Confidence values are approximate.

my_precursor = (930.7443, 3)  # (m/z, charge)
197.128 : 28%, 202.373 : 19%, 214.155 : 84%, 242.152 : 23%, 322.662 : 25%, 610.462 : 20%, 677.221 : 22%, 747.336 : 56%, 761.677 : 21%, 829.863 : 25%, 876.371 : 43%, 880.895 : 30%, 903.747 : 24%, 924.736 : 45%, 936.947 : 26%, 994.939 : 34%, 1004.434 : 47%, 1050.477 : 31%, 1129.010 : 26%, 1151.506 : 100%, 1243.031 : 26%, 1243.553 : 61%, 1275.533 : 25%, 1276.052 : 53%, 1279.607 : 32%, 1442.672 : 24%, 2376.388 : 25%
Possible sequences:
#1 QIGGDGM[Oxidation]QDITDTYKFQEGQEEER | probable, 90%
Modifications: oxidation on M7 | Molecular formula: C115H176N32O47S | Error: +0.9 ppm | Share of listed intensity explained: 52% | Taxon: Mus musculus
Interpreted peaks: 747.336 = y6, 876.371 = y7 +E, 1004.434 = y8 +Q, 1151.506 = y9 +F, 1279.607 = y10 +K, 1442.672 = y11 +Y, 829.863 = y13^2 +DT, 936.947 = y15^2 +IT, 242.152 = b2 +QI, 214.155 = a2, 924.736 = precursor-H2O^3

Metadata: Organism: Mus musculus. Digestion of the proteins employed trypsin. Tandem mass spectra were obtained on Orbitrap Exploris 480 by means of HCD fragmentation.